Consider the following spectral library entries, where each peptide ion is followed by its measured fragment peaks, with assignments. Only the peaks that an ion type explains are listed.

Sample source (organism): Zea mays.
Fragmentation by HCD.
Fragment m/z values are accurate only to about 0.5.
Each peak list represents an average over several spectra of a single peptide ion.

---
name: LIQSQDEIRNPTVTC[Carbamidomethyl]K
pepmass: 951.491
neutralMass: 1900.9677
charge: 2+
mz: [408.1, 199.2, 307.1, 942.6, 838.5, 1197.5, 1547.8, 227.1, 705.3, 1332.6, 1494.8, 129.2, 147.1, 1466.8, 355.2, 507.1, 1217.6, 774.5, 895.0, 1495.7, 819.4, 1595.8, 1088.6, 685.2, 1083.5, 975.6, 1548.8, 1395.7, 1333.7]
intensity: [999, 813, 690, 519, 483, 370, 343, 332, 308, 288, 275, 264, 255, 251, 247, 231, 213, 207, 203, 201, 193, 185, 184, 180, 179, 178, 145, 138, 138]
annotation: ["y3", "a2", "y2", "precursor-H2O 2+", "y14 2+", "b10", "y13", "b2", "y6", "y11", "b13", "y1-H2O", "y1", "a13", "b3", "y4", "y10", "y13 2+", "y15 2+", "b13 iso1", "y7", "b14", "y9", "b6", "b9", "y8", "y13 iso1", "b12", "y11 iso1"]
Posterior probability: 99%

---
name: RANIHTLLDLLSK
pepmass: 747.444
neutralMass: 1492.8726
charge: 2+
mz: [1034.7, 234.2, 460.4, 347.3, 1260.8, 1147.7, 1232.8, 919.7, 1148.7, 565.6, 688.5, 1017.6, 891.6, 902.7, 217.2, 443.3, 324.3, 1329.9, 671.5]
intensity: [999, 741, 629, 553, 383, 333, 194, 189, 143, 125, 108, 107, 99, 97, 88, 86, 80, 76, 62]
annotation: ["b9", "y2", "y4", "y3", "b11", "b10", "a11", "b8", "b10 iso1", "b10-H2O 2+", "y6", "b9-NH3", "a8", "y8", "y2-NH3", "y4-NH3", "b3-H2O", "b12-H2O", "y6-NH3"]
Posterior probability: 99%

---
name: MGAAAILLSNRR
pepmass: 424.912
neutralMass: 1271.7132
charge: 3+
mz: [571.6, 741.5, 543.0, 175.1, 507.5, 471.7, 515.4, 189.1, 628.4, 436.2, 379.9, 384.3, 243.2, 645.5, 742.5, 260.1, 157.2, 854.6, 161.1, 629.5]
intensity: [999, 262, 249, 190, 184, 161, 146, 143, 141, 126, 108, 103, 99, 82, 80, 79, 76, 67, 63, 57]
annotation: ["y11 2+", "b8", "y10 2+", "y1", "y9 2+", "b10 2+ or y8 2+", "b6", "b2", "b7", "y7 2+", "y6 2+", "b5-H2O", "b3-NH3", "y5", "b8 iso1", "b3", "y1-H2O", "y7-NH3", "a2", "b7 iso1"]
Posterior probability: 99%

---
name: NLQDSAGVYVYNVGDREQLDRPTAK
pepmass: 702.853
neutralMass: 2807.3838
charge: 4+
mz: [1012.8, 881.7, 931.3, 200.2, 1090.8, 800.2, 136.0, 693.6, 1169.9, 675.8, 607.6, 572.4, 1062.4, 948.7, 228.2, 1126.3, 356.2, 742.9]
intensity: [999, 795, 556, 432, 365, 347, 229, 211, 158, 133, 129, 128, 128, 122, 119, 113, 76, 75]
annotation: ["y17 2+", "y15 2+", "y16 2+", "a2 or y2-H2O", "y19 2+", "y14 2+", "imm. Y", "y12 2+", "y21 2+", "y17 3+", "y10 2+", "y5", "y18 2+", "b9", "b2", "y20 2+", "b3", "y13 2+"]
Posterior probability: 99%